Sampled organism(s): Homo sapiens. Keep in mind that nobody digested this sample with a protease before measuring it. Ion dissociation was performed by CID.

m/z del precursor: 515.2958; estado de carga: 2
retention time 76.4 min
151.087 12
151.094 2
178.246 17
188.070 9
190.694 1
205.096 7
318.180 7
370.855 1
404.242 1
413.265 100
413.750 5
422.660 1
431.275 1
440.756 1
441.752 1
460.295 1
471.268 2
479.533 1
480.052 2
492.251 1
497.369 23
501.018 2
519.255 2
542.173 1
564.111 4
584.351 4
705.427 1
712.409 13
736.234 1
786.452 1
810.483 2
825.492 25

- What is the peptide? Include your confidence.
  RSGGLLQLW
Certainty: firm, 99%

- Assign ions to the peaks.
  205.096: y1 | 318.180: y2 | 404.242: b8-H2O 2+ | 471.268: b5 | 584.351: b6 | 712.409: b7 | 786.452: y7 | 825.492: b8

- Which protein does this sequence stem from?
  Pleckstrin homology-like domain family A member 3 (PHLDA3, Q9Y5J5), residues 18 to 26.